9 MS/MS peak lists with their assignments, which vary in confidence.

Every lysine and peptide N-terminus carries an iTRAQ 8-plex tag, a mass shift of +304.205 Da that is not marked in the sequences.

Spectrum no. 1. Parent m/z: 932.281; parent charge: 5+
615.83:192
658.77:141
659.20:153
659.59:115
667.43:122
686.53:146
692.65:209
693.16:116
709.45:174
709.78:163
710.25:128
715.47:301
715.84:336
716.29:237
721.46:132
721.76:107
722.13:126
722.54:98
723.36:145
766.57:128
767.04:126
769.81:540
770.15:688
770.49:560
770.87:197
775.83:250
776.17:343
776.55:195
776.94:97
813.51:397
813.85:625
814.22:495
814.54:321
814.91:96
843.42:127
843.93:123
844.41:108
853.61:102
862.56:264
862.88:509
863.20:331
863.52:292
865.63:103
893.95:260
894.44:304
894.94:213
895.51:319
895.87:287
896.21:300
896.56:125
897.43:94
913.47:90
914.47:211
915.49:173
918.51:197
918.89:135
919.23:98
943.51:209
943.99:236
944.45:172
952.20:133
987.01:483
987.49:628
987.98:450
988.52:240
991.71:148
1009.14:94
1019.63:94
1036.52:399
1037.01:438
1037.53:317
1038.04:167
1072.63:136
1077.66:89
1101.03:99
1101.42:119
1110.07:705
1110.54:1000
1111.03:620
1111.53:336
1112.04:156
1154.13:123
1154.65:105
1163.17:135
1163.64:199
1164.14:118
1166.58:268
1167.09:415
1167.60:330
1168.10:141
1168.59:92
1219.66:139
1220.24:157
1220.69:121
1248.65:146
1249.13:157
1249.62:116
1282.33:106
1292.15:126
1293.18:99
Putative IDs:
1. KYPLHQLLQDETSYIFVSVTQEAEREEFFDETR as its M+1 isotope: 0.85
Ion assignments: y(5) at 667.43, y(6) at 814.22, y(7) at 943.51, y(16) 2+ at 987.01, y(17) 2+ at 1036.52, y(18) 2+ at 1110.07, y(19) 2+ at 1166.58, b(17) 3+ or y(22) 3+ at 895.51

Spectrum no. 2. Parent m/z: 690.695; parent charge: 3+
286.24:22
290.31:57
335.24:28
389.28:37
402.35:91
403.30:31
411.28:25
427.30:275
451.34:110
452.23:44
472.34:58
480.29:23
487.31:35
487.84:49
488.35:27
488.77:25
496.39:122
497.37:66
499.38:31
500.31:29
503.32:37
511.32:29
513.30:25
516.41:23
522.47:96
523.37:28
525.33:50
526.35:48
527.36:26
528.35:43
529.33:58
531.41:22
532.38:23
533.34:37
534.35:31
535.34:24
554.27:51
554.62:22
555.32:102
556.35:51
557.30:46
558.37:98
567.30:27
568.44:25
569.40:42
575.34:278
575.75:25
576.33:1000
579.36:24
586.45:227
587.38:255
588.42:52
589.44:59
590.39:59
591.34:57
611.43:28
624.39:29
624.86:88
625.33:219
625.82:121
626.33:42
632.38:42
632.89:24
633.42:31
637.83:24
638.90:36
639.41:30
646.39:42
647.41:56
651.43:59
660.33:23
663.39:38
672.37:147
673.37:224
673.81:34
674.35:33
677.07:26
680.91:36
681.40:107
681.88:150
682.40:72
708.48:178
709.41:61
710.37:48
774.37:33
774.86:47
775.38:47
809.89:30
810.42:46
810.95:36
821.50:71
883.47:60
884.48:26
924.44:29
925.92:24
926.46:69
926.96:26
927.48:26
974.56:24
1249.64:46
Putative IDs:
1. DDPSQ[Deamidated]STNVLGEAK: 0.55
2. DDPSQSTN[Deamidated]VLGEAK: 0.30
Ion assignments for the first candidate: y(1) at 451.34, y(2) at 522.47, y(3) at 651.43, y(4) at 708.48, y(5) at 821.50, b(3) at 632.38, b(9) at 1249.64, b(9) 2+ at 625.33, b(10) 2+ at 681.88, y(1) iso1 at 452.23, y(2) iso1 at 523.37, y(4) iso1 at 709.41

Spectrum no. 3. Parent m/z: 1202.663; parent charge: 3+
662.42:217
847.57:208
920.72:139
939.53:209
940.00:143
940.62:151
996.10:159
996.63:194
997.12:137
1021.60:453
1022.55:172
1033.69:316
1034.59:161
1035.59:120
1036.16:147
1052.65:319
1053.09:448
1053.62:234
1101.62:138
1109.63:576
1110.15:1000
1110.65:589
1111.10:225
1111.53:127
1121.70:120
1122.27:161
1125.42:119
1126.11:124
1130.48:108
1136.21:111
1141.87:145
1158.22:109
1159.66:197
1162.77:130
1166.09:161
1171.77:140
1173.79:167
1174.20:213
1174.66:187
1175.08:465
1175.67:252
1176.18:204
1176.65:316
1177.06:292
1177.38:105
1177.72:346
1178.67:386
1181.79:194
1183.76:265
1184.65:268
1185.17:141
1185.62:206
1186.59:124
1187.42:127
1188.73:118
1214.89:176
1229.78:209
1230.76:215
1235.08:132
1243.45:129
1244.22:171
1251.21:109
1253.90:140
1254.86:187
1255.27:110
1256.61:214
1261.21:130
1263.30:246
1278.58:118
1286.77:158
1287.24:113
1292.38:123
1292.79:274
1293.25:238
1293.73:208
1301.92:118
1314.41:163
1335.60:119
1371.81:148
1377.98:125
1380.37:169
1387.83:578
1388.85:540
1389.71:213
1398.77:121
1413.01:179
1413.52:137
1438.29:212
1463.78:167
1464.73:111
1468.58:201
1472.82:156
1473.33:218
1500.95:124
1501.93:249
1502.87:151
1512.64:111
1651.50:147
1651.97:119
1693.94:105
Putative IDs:
1. MALNLWPVPHGLEDLLNPIGVTGSNPNK as its M+1 isotope: 0.35
2. MALNLWPVPHGLEDLLNPIGVTGSN[Deamidated]PNK: 0.35
3. MALNLWPVPHGLEDLLN[Deamidated]PIGVTGSNPNK: 0.10
Ion assignments for the first candidate: y(3) at 662.42, y(7) at 1021.60, y(9) at 1177.72, y(11) at 1387.83, y(12) at 1501.93, y(20) 2+ at 1188.73, y(22) 2+ at 1286.77, b(5) at 847.57, b(8) at 1229.78, b(14) 2+ at 939.53, b(16) 2+ at 1052.65, b(17) 2+ at 1109.63, b(18) 2+ at 1158.22, b(19) 2+ at 1214.89, b(20) 2+ at 1243.45, b(21) 2+ at 1292.79, b(23) 2+ at 1371.81, y(9)-H2O at 1159.66, b(15) 2+ or y(25) 3+ at 996.10, b(6) or y(26) 3+ at 1033.69, y(7) iso1 at 1022.55, y(11) iso1 at 1388.85

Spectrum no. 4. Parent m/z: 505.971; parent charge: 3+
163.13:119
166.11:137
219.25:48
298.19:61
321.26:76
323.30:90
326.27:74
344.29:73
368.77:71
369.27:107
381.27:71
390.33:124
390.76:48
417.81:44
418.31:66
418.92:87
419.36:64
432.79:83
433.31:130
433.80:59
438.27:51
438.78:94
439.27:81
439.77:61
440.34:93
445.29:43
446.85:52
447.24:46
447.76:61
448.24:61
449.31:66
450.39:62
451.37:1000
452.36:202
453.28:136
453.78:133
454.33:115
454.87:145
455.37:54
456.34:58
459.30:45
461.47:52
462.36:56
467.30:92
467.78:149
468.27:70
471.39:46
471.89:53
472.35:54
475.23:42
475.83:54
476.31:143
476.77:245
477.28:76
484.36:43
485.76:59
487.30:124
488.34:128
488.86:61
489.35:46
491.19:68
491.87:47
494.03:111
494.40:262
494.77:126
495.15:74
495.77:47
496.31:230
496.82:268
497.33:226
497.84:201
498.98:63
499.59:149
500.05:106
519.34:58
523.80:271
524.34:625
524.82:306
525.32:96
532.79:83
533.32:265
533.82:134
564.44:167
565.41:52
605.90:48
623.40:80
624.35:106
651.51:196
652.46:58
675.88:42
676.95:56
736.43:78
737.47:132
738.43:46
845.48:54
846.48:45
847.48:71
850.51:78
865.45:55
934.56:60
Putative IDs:
1. N[Deamidated]GFIQSLK: 0.65
2. NGFIQ[Deamidated]SLK: 0.15
Ion assignments for the first candidate: y(1) at 451.37, y(2) at 564.44, y(3) at 651.51, y(4) 2+ at 390.33, y(5) 2+ at 446.85, b(3) at 624.35, b(4) at 737.47, b(4) 2+ at 369.27, b(5) at 865.45, b(6) 2+ at 476.77, b(7) 2+ at 533.32, b(2)-H2O at 459.30, b(5)-H2O at 847.48, b(6)-H2O at 934.56, b(6)-H2O 2+ at 467.78, b(7)-H2O 2+ at 524.34, a(2) at 449.31, b(5) 2+ or y(1)-H2O at 433.31, parent-H2O 3+ at 500.05, y(1) iso1 at 452.36, y(2) iso1 at 565.41, y(3) iso1 at 652.46, b(4) iso1 at 738.43

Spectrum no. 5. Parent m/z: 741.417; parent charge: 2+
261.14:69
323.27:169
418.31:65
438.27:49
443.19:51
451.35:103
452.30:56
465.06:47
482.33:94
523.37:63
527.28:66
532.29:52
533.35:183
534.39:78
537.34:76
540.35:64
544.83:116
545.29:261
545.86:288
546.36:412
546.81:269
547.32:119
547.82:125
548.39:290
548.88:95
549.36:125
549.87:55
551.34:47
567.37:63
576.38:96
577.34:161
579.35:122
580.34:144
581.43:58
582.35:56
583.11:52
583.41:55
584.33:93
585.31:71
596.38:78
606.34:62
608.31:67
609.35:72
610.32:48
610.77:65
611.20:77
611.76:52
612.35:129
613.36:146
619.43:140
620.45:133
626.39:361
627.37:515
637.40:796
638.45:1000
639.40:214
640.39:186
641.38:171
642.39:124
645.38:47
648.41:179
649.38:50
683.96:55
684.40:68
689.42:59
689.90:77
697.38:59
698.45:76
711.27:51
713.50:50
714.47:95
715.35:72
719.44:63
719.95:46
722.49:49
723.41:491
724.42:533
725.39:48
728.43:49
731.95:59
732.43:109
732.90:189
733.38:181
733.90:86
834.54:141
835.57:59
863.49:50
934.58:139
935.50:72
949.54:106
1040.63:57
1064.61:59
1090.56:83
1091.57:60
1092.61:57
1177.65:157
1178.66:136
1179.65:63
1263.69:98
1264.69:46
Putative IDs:
1. LN[Deamidated]DSQAPK: 0.60
Ion assignments: y(1) at 451.35, y(2) at 548.39, y(3) at 619.43, y(5) at 834.54, y(6) at 949.54, y(7) at 1064.61, b(1) at 418.31, b(2) at 533.35, b(3) at 648.41, b(5) at 863.49, b(6) at 934.58, parent-H2O 2+ at 732.43, b(2) iso1 at 534.39, b(3) iso1 at 649.38, b(6) iso1 at 935.50

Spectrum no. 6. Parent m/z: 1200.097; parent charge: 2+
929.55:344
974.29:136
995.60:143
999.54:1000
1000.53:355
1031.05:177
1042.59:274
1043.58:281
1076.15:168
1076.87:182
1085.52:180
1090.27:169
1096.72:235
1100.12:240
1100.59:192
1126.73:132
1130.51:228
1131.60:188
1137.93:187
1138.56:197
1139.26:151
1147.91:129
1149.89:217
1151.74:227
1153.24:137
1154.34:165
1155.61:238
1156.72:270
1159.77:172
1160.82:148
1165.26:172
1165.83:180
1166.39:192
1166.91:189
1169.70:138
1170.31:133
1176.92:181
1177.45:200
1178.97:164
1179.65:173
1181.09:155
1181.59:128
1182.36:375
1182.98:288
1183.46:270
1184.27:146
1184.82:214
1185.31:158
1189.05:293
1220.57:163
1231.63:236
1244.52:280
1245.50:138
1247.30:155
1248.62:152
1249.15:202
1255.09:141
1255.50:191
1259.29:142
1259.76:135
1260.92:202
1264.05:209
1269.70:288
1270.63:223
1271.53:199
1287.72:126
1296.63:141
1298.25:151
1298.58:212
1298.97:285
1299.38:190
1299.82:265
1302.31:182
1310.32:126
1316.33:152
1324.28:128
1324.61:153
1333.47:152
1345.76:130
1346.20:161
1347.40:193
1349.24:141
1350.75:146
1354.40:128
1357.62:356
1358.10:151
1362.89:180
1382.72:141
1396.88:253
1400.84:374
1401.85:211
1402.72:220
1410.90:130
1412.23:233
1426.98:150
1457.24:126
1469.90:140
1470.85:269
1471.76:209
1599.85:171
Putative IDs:
1. NAFYEILNMPNLNEEQR: 0.70
Ion assignments: y(8) at 999.54, y(9) at 1130.51, y(10) at 1244.52, y(11) at 1357.62, y(12) at 1470.85, y(13) at 1599.85, b(5) at 929.55, b(6) at 1042.59, b(7) at 1155.61, b(8) at 1269.70, b(9) at 1400.84, b(7)-NH3 at 1138.56, b(9)-H2O at 1382.72, y(8) iso1 at 1000.53, y(9) iso1 at 1131.60, y(10) iso1 at 1245.50, b(8) iso1 at 1270.63, b(9) iso1 at 1401.85, y(12) iso1 at 1471.76

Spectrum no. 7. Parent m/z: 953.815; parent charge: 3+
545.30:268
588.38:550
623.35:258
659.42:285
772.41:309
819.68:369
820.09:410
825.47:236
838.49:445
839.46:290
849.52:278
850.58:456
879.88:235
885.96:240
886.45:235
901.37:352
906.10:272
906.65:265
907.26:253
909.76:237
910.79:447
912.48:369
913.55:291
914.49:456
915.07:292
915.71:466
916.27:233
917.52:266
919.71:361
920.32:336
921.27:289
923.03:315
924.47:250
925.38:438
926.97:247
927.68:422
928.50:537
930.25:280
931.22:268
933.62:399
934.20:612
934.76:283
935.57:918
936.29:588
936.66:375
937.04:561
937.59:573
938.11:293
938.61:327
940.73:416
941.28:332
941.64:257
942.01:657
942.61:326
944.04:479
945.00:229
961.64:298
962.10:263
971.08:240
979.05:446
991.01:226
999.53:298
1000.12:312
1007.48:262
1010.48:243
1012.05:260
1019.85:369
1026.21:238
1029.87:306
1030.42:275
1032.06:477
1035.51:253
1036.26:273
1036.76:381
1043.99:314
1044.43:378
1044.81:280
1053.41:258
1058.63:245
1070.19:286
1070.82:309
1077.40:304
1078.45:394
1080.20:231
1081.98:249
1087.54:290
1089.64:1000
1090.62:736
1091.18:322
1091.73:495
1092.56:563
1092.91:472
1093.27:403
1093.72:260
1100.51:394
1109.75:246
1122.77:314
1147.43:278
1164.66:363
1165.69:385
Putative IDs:
1. SPGEYVNIEFGSGQPGYLAGPATSR as its M+1 isotope: 0.80
2. SPGEYVN[Deamidated]IEFGSGQPGYLAGPATSR: 0.05
Ion assignments for the first candidate: y(6) at 588.38, y(7) at 659.42, y(8) at 772.41, y(9) at 935.57, y(11) at 1089.64, y(19) 2+ at 961.64, y(21) 2+ at 1092.56, b(5) at 838.49, b(6) at 937.59, b(15) 2+ at 934.20, b(17) 2+ at 1043.99, b(18) 2+ at 1100.51, y(9)-H2O at 917.52, b(8) or b(20) 2+ at 1164.66, b(5) iso1 at 839.46, y(11) iso1 at 1090.62

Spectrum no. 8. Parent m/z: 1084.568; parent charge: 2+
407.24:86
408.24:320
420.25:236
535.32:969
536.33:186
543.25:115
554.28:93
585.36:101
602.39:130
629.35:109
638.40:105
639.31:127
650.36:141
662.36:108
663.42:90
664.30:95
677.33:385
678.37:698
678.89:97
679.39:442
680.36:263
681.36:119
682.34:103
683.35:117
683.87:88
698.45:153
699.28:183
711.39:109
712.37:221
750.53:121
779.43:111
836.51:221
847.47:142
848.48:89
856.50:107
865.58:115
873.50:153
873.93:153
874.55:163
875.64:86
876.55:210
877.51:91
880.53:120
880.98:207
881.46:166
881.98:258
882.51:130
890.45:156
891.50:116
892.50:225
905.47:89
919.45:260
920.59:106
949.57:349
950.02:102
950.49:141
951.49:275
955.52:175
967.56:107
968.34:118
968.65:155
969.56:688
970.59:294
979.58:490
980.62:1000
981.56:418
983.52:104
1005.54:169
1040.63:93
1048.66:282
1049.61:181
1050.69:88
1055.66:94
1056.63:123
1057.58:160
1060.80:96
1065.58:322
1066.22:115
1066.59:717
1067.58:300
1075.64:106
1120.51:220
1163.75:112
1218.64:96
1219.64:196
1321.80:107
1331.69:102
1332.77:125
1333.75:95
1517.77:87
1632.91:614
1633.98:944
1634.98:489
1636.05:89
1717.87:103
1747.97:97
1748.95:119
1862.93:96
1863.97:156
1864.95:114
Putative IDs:
1. DDPSQSAN[Deamidated]VLGEAQK: 0.99
Ion assignments: y(3) at 650.36, y(4) at 779.43, y(5) at 836.51, y(6) at 949.57, y(7) at 1048.66, y(8) at 1163.75, y(10) at 1321.80, y(13) at 1633.98, y(14) at 1748.95, b(1) at 420.25, b(2) at 535.32, b(5) at 847.47, b(7) at 1005.54, b(8) at 1120.51, b(9) at 1219.64, b(10) at 1332.77, b(14) at 1717.87, parent-H2O 2+ at 1075.64, b(2) iso1 at 536.33, b(5) iso1 at 848.48, y(7) iso1 at 1049.61, b(10) iso1 at 1333.75, y(13) iso1 at 1634.98

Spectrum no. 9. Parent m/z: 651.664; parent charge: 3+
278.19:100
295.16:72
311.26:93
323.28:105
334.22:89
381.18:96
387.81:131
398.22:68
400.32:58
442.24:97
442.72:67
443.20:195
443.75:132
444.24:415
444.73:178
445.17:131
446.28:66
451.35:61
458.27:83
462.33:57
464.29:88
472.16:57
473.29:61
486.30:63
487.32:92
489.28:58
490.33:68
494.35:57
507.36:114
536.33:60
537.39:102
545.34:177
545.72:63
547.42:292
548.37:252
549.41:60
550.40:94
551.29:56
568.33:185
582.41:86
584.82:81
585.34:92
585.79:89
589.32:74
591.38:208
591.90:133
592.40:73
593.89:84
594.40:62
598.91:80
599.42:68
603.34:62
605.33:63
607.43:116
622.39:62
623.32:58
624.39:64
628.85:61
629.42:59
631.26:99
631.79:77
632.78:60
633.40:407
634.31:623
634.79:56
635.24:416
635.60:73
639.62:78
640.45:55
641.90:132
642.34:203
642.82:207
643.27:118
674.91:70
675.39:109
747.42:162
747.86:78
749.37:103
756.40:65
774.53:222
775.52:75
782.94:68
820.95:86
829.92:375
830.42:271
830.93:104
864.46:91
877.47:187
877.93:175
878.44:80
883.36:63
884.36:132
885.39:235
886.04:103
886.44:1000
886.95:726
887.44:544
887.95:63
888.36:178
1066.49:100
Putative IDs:
1. TTPAVLDSDGSYFLY: 0.90
Ion assignments: y(2) at 295.16, y(3) at 442.24, y(4) at 605.33, y(6) at 749.37, y(7) at 864.46, y(9) at 1066.49, b(2) at 507.36, b(4) at 675.39, b(5) at 774.53, b(6) 2+ at 444.24, b(8) 2+ at 545.34, b(13) 2+ at 829.92, b(14) 2+ at 886.44, b(2)-H2O at 489.28, b(5) iso1 at 775.52

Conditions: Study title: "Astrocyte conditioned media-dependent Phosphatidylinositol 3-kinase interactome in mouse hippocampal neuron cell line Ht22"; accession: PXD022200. Origin (species): Mus musculus. Sample conditions: strain: Ht22; material: cells; extract: PI3K p85 immunoprecipitate; mixed channels: astrocyte conditioned media x3, cell-free media x3, blocking-peptide negative control. Protease for the digest: trypsin. How were the spectra acquired? On Orbitrap Fusion, using CID. Fragment tolerance: 0.5 m/z.